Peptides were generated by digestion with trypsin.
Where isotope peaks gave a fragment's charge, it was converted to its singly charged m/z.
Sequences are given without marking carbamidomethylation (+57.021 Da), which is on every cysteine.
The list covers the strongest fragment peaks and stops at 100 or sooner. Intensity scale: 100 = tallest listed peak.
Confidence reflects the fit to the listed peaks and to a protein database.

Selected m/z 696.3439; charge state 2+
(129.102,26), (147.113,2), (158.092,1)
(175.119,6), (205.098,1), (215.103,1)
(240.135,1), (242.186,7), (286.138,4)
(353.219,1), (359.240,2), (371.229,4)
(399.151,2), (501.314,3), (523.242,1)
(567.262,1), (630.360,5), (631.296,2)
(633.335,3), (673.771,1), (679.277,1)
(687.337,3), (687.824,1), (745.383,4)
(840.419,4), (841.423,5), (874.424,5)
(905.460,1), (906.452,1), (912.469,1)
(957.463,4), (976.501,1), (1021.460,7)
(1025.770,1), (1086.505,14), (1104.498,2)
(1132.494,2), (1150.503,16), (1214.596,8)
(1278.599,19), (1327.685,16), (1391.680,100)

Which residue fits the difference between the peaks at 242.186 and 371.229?
gap=129.043; residue=glutamate (E); residue mass=129.043

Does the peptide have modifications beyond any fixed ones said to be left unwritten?
Yes; oxidation on M4.

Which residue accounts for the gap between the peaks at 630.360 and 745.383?
The separation is 115.023, consistent with aspartate (D) at residue mass 115.027.

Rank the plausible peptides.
{"LKEM(+15.99)EDEAAALR": 0.99}

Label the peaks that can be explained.
- 158.092: y1-NH3
- 175.119: y1
- 242.186: b2
- 353.219: b3-H2O
- 359.240: y3
- 371.229: b3
- 501.314: y5
- 630.360: y6
- 687.337: prec-H2O 2+
- 745.383: y7
- 874.424: y8
- 957.463: y9-CH4SO
- 1021.460: y9
- 1086.505: y10-CH4SO
- 1132.494: y10-H2O
- 1150.503: y10
- 1214.596: y11-CH4SO
- 1278.599: y11
- 1391.680: prec

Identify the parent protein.
Polyadenylate-binding protein 2-like (LOC104225869, A0A1U7W7R2, Nicotiana sylvestris), residues 25 to 36.